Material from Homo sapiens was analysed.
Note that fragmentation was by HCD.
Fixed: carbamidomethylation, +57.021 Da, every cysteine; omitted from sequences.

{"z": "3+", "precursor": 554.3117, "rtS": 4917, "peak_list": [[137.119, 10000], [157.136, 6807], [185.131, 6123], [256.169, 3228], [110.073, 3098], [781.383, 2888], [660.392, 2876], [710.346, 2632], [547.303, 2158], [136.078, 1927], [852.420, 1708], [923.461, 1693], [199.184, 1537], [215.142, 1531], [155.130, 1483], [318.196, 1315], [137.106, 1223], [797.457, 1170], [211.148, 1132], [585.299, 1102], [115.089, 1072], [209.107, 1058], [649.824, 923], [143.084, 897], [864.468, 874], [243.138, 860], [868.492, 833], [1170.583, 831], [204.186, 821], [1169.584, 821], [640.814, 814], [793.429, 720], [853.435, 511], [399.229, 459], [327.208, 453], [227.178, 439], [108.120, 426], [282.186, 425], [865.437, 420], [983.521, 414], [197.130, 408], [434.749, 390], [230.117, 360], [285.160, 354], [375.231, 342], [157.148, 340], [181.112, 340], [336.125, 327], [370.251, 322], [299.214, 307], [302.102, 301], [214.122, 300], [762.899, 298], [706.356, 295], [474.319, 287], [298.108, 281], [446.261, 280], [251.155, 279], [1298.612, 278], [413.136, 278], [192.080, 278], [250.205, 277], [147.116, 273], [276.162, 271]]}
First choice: [Acetyl]-AALKKALAAAGYDVEK
Confidence: fair
Competing matches: AALK[Acetyl]KALAAAGYDVEK (speculative)
The doubt is over which residue is modified.
Neutral mass: 1659.913 Da
Labelled peaks, assuming the first: 136.078 = Imm-Y | 147.116 = y1 | 276.162 = y2 | 375.231 = y3 | 710.346 = y6 | 781.383 = y7 | 852.420 = y8 | 923.461 = y9